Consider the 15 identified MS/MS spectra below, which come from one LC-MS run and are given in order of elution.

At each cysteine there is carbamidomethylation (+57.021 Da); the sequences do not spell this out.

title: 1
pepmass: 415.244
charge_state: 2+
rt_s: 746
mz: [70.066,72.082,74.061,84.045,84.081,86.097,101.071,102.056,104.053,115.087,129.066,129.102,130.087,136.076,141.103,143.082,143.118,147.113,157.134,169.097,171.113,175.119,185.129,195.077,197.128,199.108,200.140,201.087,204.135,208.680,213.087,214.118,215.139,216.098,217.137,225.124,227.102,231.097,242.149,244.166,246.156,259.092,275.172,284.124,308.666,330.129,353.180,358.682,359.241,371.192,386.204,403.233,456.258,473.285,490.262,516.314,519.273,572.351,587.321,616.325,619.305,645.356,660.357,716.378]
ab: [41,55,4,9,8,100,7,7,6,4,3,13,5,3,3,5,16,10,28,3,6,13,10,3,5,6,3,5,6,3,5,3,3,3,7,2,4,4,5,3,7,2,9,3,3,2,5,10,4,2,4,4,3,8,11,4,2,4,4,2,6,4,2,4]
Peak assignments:
ion	m/z
y1 +K	147.113
y2 +G	204.135
y3 +A	275.172
y4 +Q	403.233
y5 +L	516.314
y6 +E	645.356
b2 +LA	185.129
y1-H2O	129.102
y1-NH3	130.087
y4-NH3	386.204
a2	157.134
ELQ-H2O internal	353.180
ELQ internal	371.192
immonium E-H2O	84.045
immonium K-NH3	84.081
immonium L/I	86.097
immonium Q	101.071
immonium E	102.056
Suggested sequence: LAELQAGK (secure)
Backbone bonds with an ion: 6 of 7 | Source protein: Glucosidase 2 subunit beta (PRKCSH, A0ABI7ZR54) | Order not shown by the fragments: L1-A2

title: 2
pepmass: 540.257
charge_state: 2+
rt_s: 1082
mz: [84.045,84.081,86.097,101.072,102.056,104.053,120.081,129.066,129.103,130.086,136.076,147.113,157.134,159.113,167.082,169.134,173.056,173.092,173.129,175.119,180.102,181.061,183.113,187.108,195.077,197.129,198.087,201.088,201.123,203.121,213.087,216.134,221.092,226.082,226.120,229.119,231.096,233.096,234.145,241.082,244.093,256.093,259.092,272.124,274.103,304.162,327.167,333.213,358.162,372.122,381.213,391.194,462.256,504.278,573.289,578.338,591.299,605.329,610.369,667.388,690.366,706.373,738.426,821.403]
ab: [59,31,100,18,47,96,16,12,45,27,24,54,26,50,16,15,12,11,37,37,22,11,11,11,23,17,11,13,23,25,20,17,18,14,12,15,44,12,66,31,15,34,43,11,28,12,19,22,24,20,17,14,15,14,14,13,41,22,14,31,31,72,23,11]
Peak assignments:
ion	m/z
y1 +K	147.113
y2 +S	234.145
y3 +V	333.213
y4 +E	462.256
y5 +E	591.299
y6 +V	690.366
y7 +M	821.403
b2 +EE	259.092
y1-H2O	129.103
y1-NH3	130.086
y2-H2O	216.134
y5-H2O	573.289
b2-H2O	241.082
b3-H2O	372.122
a1	102.056
a2	231.096
VEE internal	358.162
immonium E-H2O	84.045
immonium K-NH3	84.081
immonium M	104.053
Suggested sequence: EEMVEEVSK (secure)
Backbone bonds with an ion: 7 of 8 | Source protein: Neurofilament medium polypeptide (NEFM, A0ABI7YX24) | Order not shown by the fragments: none
Another precursor seems to contribute: GDTVTTLSER (2+, m/z 539.77): b2 173.056, y1 175.119, b3 274.103, y2 304.162, y3 391.194, y4 504.278, y5 605.329, y6 706.373

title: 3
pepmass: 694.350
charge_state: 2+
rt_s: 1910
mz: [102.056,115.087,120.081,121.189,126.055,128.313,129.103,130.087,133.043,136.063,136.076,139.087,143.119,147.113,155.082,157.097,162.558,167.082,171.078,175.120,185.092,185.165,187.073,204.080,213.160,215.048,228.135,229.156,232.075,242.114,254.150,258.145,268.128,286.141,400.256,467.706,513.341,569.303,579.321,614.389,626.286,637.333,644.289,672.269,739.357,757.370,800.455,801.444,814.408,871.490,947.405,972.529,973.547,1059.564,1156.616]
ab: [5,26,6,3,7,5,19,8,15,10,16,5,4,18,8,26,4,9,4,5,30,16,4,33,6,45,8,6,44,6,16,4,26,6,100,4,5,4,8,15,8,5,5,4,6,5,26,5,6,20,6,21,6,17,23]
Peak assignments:
ion	m/z
y1 +K	147.113
y4 +PGV	400.256
y5 +L	513.341
y6 +T	614.389
y8 +GE	800.455
y9 +A	871.490
y10 +T	972.529
y11 +S	1059.564
y12 +P	1156.616
b2 +AC	232.075
y1-H2O	129.103
y1-NH3	130.087
y2-NH3	229.156
a2	204.080
PG internal	155.082
GV internal	157.097
PS-H2O internal	167.082
PS internal	185.092
GE internal	187.073
PGV internal	254.150
PST-H2O internal	268.128
PST internal	286.141
immonium E	102.056
immonium C(cam)	133.043
Suggested sequence: ACPSTAGETLPGVK (secure)
Backbone bonds with an ion: 9 of 13 | Source protein: Translation initiation factor eIF2B subunit delta (EIF2B4, A0ABI7X5S3) | Order not shown by the fragments: A1-C2, G7-E8, P11-V13

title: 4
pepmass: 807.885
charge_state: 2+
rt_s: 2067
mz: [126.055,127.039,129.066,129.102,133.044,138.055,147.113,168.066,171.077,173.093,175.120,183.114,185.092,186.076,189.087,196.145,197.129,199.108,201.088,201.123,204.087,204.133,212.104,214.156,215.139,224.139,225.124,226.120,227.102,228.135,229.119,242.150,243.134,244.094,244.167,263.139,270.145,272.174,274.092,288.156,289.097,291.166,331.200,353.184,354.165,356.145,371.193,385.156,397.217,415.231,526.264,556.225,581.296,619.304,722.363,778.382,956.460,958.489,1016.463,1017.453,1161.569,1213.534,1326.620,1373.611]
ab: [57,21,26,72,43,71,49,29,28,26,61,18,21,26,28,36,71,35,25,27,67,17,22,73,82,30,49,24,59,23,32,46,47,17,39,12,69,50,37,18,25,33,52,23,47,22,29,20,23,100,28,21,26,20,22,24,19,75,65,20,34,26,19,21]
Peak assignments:
ion	m/z
y1 +K	147.113
y9	1016.463
y12 +EVE	1373.611
b2 +QL	242.150
b3 +E	371.193
y1-H2O	129.102
b2-H2O	224.139
b2-NH3	225.124
b3-H2O	353.184
b3-NH3	354.165
b5-H2O	581.296
a2	214.156
Suggested sequence: QLEVEPEEAEAENK (probable)
Backbone bonds with an ion: 4 of 13 | Source protein: Lon protease homolog, mitochondrial (LONP1, A0ABI7ZML1) | Order not shown by the fragments: Q1-L2, V4-E5, P6-N13

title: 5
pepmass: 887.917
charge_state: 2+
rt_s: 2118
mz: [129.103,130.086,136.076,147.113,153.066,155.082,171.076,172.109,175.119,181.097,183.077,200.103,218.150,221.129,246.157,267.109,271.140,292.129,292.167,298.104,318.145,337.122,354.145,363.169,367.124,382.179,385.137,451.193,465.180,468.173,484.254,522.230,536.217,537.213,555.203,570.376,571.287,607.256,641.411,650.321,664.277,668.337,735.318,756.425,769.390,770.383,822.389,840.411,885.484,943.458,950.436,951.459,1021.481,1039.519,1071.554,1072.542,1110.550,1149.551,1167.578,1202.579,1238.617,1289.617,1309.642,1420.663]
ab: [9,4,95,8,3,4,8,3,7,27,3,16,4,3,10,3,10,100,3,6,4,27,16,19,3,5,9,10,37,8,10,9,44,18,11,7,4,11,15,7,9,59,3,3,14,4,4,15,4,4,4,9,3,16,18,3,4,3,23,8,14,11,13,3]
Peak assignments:
ion	m/z
y1 +K	147.113
y5	570.376
y6 +A	641.411
y8 +ED	885.484
y10 +GE	1071.554
y11 +M	1202.579
y12 +S	1289.617
b2 +[Gln->pyro-Glu]-QA	183.077
b3 +D	298.104
b4 +S	385.137
y1-H2O	129.103
y1-NH3	130.086
b4-H2O	367.124
b5-H2O	468.173
b6-H2O	555.203
a2	155.082
Suggested sequence: [Gln->pyro-Glu]-QADSTSMGEEDAGPLRK (probable)
Backbone bonds with an ion: 10 of 16 | Source protein: G protein-regulated inducer of neurite outgrowth C-terminal domain-containing protein (GPRIN1, A0ABI7ZHQ7) | Order not shown by the fragments: Q1-A2, G8-E9, E10-D11, G13-R16

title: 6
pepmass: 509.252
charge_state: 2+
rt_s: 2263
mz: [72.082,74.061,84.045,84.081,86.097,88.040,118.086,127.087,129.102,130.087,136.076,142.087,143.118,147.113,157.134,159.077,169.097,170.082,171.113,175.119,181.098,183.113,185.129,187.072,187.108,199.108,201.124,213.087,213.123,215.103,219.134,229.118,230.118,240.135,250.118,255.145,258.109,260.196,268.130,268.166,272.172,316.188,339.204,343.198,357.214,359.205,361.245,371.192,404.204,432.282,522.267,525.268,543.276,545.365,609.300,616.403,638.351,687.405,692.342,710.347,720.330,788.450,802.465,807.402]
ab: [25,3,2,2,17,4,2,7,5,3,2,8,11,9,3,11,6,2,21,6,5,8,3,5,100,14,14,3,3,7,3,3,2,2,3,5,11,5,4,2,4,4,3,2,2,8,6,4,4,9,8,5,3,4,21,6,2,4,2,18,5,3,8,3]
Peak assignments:
ion	m/z
y1 +R	175.119
y2 +P	272.172
y3 +S	359.205
y4 +Y	522.267
y5 +S	609.300
y6 +T	710.347
y7 +P	807.402
y7++	404.204
y2-NH3	255.145
y6-H2O	692.342
a1	84.045
a2	183.113
immonium V	72.082
immonium T	74.061
immonium Y	136.076
Suggested sequence: [Gln->pyro-Glu]-QVPTSYSPR (secure)
Backbone bonds with an ion: 7 of 8 | Source protein: Immunoglobulin binding protein 1 (IGBP1, A0ABI7WS24) | Order not shown by the fragments: Q1-V2

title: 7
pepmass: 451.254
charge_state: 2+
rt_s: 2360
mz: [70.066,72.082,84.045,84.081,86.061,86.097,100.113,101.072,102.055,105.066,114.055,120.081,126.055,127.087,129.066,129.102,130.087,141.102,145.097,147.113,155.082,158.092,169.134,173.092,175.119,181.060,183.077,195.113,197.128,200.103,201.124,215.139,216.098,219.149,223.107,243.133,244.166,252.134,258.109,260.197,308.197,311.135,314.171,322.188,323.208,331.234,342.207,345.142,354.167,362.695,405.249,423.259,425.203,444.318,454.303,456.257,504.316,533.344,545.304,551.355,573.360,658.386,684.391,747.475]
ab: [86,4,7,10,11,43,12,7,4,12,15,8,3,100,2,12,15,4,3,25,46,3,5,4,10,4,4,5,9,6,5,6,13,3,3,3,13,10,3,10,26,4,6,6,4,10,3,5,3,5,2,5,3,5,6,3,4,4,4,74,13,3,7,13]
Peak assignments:
ion	m/z
y1 +K	147.113
y2 +L	260.197
y3 +A	331.234
y4 +L	444.318
y5 +E	573.360
b1 +[Acetyl]-A	114.055
y1-H2O	129.102
y1-NH3	130.087
y6-NH3	684.391
y6-H2O++	342.207
b2-H2O	183.077
b3-H2O	311.135
a1	86.061
a2	173.092
ELA internal	314.171
SQE internal	345.142
immonium E-H2O	84.045
immonium K-NH3	84.081
immonium L/I	86.097
immonium Q	101.072
immonium E	102.055
Suggested sequence: [Acetyl]-ASQELALK (secure)
Backbone bonds with an ion: 6 of 7 | Order not shown by the fragments: S2-Q3
Another precursor seems to contribute: GPPVPPLPK (2+, m/z 451.28): b2 155.082, y2 244.166, b3 252.134, y4 454.303, b6 545.304, y5 551.355, y7 747.475

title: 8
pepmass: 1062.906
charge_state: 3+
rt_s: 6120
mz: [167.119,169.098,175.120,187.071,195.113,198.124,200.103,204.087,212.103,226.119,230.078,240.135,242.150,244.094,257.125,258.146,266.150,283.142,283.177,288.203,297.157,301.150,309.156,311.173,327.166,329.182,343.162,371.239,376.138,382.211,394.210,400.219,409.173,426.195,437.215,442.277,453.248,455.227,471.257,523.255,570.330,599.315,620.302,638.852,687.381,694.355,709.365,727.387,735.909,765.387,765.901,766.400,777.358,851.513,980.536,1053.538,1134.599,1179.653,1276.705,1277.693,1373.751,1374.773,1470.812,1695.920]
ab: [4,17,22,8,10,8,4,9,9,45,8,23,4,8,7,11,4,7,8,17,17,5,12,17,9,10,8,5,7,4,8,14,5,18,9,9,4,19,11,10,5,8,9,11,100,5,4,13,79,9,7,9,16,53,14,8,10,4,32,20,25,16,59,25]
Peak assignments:
ion	m/z
y1 +R	175.120
y3 +PV	371.239
y4 +A	442.277
y5 +Q	570.330
y8 +PAI	851.513
y11 +AQE	1179.653
y12 +P	1276.705
y12++	638.852
y13 +P	1373.751
y13++	687.381
y14 +P	1470.812
y14++	735.909
y16 +PQ	1695.920
b3 +SAV	258.146
b4 +A	329.182
b5 +A	400.219
b6 +A	471.257
b7 +Q	599.315
b11	1053.538
b3-H2O	240.135
b4-H2O	311.173
b5-H2O	382.211
b6-H2O	453.248
b8-H2O	709.365
PP-CO internal	167.119
PA internal	169.098
PP internal	195.113
QP-CO internal	198.124
AQ internal	200.103
QP internal	226.119
IQ internal	242.150
QQ internal	257.125
PPA internal	266.150
QPA internal	297.157
PQT-H2O internal	309.156
PQT internal	327.166
APQP internal	394.210
QPQT internal	455.227
PPAQE internal	523.255
PPPAQE internal	620.302
Suggested sequence: SAVAAAQQPQTQPAAAPQPPPAQEPAIQAPVR (secure)
Backbone bonds with an ion: 16 of 31 | Source protein: AP2-associated protein kinase 1 (AAK1, A0ABI7ZE85) | Order not shown by the fragments: S1-V3, Q8-T11, Q12-A16, P17-Q18, A22-E24, P25-I27, P30-V31

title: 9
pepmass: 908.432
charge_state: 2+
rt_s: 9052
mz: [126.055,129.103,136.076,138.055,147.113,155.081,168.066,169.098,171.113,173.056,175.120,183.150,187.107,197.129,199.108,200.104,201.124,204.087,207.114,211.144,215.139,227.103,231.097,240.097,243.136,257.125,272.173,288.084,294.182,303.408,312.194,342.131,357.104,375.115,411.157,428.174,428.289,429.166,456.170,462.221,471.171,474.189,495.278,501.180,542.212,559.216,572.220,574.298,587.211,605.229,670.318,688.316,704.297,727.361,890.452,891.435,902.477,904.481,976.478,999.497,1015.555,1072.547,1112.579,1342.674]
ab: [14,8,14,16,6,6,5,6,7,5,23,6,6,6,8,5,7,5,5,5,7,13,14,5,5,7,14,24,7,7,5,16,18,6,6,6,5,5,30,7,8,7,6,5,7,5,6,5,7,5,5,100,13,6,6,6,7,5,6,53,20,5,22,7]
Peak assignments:
ion	m/z
y1 +K	147.113
y4 +DEA	462.221
y6 +PE	688.316
y9 +PTI	999.497
y10 +L	1112.579
y12 +MV	1342.674
b2 +DG	173.056
b3 +D	288.084
b4 +S	375.115
b5 +V	474.189
b6 +M	605.229
b7 +V	704.297
y1-H2O	129.103
y2-NH3	201.124
b4-H2O	357.104
b5-H2O	456.170
b6-H2O	587.211
SV-H2O internal	169.098
PT-CO internal	171.113
LP-CO internal	183.150
SV internal	187.107
TI-H2O internal	197.129
PT internal	199.108
LP internal	211.144
TI internal	215.139
PE internal	227.103
LPT-H2O internal	294.182
LPT internal	312.194
PED internal	342.131
PEDE internal	471.171
PEDEA internal	542.212
Suggested sequence: DGDSVMVLPTIPEDEAK (secure)
Backbone bonds with an ion: 10 of 16 | Source protein: Peroxiredoxin-6 (PRDX6, A0ABI7WE97) | Order not shown by the fragments: D1-G2, P9-I11, P12-E13, D14-A16

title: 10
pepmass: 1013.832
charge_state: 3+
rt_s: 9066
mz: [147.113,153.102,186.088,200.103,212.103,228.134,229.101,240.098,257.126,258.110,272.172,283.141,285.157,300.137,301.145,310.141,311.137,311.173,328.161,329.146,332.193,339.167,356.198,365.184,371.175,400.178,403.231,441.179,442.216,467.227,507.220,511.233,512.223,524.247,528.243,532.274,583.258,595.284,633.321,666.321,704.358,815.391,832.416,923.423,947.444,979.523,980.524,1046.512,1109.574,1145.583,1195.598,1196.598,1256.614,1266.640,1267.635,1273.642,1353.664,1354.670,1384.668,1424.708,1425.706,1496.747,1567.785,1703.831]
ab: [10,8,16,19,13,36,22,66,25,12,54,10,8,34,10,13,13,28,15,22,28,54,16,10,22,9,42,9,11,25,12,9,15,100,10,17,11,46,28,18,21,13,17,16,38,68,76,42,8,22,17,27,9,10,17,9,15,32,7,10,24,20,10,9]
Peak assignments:
ion	m/z
y1 +K	147.113
y3 +GQ	332.193
y4 +A	403.231
y5 +E	532.274
y6 +T	633.321
y7 +A	704.358
y8 +Q	832.416
y9 +D	947.444
y10 +V	1046.512
y11 +V	1145.583
y12 +Q	1273.642
y17	1703.831
b2 +[Gln->pyro-Glu]-QQ	240.098
b3 +V	339.167
b4 +Q	467.227
b5 +G	524.247
b6 +A	595.284
b7 +A	666.321
b9 +QE	923.423
y8-NH3	815.391
y12-NH3	1256.614
y13-NH3	1384.668
b5-NH3	507.220
a2	212.103
a3	311.173
QG internal	186.088
AQ internal	200.103
QV internal	228.134
QQ internal	257.126
QE internal	258.110
VQG internal	285.157
AQE-H2O internal	311.137
AQQ internal	328.161
AQE internal	329.146
Suggested sequence: [Gln->pyro-Glu]-QQVQGAAQEAVTAAGSSAQQVVDQATEAGQK (secure)
Backbone bonds with an ion: 19 of 30 | Source protein: Adipogenesis regulatory factor (ADIRF, A0ABI7WPW1) | Order not shown by the fragments: Q1-Q2, Q8-E9, A10-A14, G15-Q19, G29-Q30
Another precursor seems to contribute: ETPMAAASASEPPELAAEPR (2+, m/z 1012.99): y2 272.172, y9 979.523, y11 1195.598, y12 1266.640, y13 1353.664, y14 1424.708

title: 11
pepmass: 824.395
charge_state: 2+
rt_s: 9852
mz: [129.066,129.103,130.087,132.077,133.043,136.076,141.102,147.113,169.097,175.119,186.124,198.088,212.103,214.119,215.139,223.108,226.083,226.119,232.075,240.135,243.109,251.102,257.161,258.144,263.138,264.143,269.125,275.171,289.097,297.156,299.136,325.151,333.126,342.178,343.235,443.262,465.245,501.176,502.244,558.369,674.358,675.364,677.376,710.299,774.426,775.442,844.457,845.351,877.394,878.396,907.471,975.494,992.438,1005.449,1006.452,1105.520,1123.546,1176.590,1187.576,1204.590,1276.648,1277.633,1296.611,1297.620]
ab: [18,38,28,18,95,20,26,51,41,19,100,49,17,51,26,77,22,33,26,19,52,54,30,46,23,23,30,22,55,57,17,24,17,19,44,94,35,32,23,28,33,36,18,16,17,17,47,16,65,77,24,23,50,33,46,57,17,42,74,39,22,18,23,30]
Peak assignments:
ion	m/z
y1 +K	147.113
y3 +PV	343.235
y7	844.457
y8 +M	975.494
y10 +PD	1187.576
b2 +GA	129.066
b3 +C	289.097
y1-H2O	129.103
y1-NH3	130.087
immonium C(cam)	133.043
Suggested sequence: GACATPDMPQFEPVK (probable)
Backbone bonds with an ion: 7 of 14 | Source protein: FERM domain-containing protein (EPB41L1, A0ABI7ZQX0) | Order not shown by the fragments: G1-A2, A4-T5, P6-D7, P9-E12, P13-V14

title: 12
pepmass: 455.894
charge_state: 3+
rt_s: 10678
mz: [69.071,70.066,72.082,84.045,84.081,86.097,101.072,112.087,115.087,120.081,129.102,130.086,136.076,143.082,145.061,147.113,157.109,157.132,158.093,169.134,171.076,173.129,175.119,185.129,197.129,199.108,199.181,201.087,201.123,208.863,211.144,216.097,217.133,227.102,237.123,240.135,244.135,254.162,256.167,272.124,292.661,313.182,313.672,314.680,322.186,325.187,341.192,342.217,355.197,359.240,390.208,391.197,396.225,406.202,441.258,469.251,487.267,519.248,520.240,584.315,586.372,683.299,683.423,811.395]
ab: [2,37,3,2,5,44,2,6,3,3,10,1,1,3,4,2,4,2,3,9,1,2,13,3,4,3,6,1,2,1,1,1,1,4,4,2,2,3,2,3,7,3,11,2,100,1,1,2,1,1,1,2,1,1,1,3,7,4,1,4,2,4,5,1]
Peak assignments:
ion	m/z
y1 +R	175.119
y3 +SE	391.197
y4 +E	520.240
y5 +Y	683.299
y6 +K	811.395
y6++	406.202
y8++ +PE	519.248
b2 +IS	201.123
y1-H2O	157.109
y1-NH3	158.093
b3-H2O	240.135
a2	173.129
SGA internal	216.097
PEK internal	355.197
immonium P	70.066
immonium E-H2O	84.045
immonium K-NH3	84.081
immonium L/I	86.097
immonium R-NH3	112.087
immonium Y	136.076
Suggested sequence: ISGAPEKYESER (secure)
Backbone bonds with an ion: 7 of 11 | Source protein: Ig-like domain-containing protein (MAG, A0ABI7YTL6) | Order not shown by the fragments: I1-S2, G3-A4, P5-E6, S10-E11

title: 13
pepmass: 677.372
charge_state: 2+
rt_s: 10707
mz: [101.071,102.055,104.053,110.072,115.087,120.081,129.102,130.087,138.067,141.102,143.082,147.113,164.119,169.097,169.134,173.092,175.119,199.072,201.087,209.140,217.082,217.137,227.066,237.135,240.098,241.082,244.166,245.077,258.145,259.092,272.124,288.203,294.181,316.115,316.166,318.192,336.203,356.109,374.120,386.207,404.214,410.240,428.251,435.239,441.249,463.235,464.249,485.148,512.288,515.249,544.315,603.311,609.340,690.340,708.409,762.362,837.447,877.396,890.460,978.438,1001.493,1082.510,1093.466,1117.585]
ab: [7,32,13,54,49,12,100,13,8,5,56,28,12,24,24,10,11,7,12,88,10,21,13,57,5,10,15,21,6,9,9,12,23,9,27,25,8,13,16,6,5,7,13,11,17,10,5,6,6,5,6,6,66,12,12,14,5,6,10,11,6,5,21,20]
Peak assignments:
ion	m/z
y1 +K	147.113
y3 +QE	404.214
y5 +AQ	603.311
y6 +S	690.340
y8 +SI	890.460
y10 +VQ	1117.585
b2 +HV	237.135
b3 +V	336.203
y1-H2O	129.102
y1-NH3	130.087
y2-H2O	258.145
y3-H2O	386.207
y4-NH3	515.249
y9-NH3	1001.493
b3-H2O	318.192
a2	209.140
VQSI internal	428.251
immonium Q	101.071
immonium E	102.055
immonium H	110.072
Suggested sequence: HVVQSISAQQEK (probable)
Backbone bonds with an ion: 7 of 11 | Source protein: ATP synthase subunit b (ATP5PB, A0ABI7Z181) | Order not shown by the fragments: H1-V2, S5-I6, A8-Q9, Q10-E11
Another precursor seems to contribute: AAEDEEVPAFFK (2+, m/z 676.82): b2 143.082, b3 272.124, y2 294.181, y3 441.249, y4 512.288, y5 609.340, y6 708.409, y7 837.447

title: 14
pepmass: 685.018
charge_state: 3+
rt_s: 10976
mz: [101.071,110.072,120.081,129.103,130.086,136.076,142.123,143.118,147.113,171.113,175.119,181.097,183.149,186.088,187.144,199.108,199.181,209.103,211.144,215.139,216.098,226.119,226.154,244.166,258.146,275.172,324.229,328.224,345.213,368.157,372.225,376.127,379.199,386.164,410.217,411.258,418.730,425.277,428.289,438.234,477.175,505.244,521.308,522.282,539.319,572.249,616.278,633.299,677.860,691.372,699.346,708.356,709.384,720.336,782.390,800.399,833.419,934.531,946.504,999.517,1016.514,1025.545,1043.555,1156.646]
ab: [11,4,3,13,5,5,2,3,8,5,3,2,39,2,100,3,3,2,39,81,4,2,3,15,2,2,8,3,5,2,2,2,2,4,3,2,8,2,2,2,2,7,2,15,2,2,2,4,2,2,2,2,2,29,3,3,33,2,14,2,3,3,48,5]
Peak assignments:
ion	m/z
y1 +K	147.113
y2 +Q	275.172
y3 +Y	438.234
y8	1016.514
y11++ +PLQ	677.860
b2 +LG	171.113
y1-H2O	129.103
y1-NH3	130.086
y2-NH3	258.146
a2	143.118
immonium Q	101.071
immonium H	110.072
immonium Y	136.076
Suggested sequence: LGQSDPTPLQHQVDVYQK (probable)
Backbone bonds with an ion: 6 of 17 | Source protein: Transketolase (TKT, A0ABI7YVR3) | Order not shown by the fragments: L1-G2, Q3-T7, P8-Q10, H11-V15
Another precursor seems to contribute: TIIPLISQCTPK (2+, m/z 685.89): b2 215.139, y2 244.166, b3 328.224, y3 345.213, b4 425.277, y4 505.244, y5 633.299, y6 720.336, y7 833.419, y8 946.504, y9 1043.555, y10 1156.646

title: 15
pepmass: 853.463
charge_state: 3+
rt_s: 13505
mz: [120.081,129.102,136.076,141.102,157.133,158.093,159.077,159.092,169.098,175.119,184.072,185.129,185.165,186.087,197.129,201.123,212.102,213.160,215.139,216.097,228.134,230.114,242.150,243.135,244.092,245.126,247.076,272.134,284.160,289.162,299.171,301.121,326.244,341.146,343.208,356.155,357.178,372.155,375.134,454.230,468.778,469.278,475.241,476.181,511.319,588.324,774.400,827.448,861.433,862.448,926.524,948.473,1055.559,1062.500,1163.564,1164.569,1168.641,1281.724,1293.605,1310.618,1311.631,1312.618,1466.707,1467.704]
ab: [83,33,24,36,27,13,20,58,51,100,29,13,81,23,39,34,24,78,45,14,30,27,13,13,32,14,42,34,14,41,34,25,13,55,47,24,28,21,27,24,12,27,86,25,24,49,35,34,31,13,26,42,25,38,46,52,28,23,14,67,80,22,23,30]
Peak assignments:
ion	m/z
y1 +R	175.119
y3 +PA	343.208
y7	827.448
y8 +V	926.524
y9 +E	1055.559
y10 +L	1168.641
y11 +L	1281.724
b2 +AP	169.098
y1-NH3	158.093
a2	141.102
PVS internal	284.160
PEN internal	341.146
INE internal	357.178
NELP internal	454.230
immonium F	120.081
Suggested sequence: APVSINELPENILLEVFTHVPAR (probable)
Backbone bonds with an ion: 8 of 22 | Source protein: F-box protein 6 (FBXO6, A0ABI8ALT7) | Order not shown by the fragments: A1-P2, V3-I12, F17-V20, P21-A22

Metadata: Origin (species): Felis catus. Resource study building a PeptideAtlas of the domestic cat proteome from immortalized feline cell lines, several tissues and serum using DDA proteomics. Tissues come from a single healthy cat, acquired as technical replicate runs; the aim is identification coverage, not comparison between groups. Experimental condition: material: brain tissue; health: healthy. Proteins were digested with trypsin. Acquired on Q Exactive HF with HCD.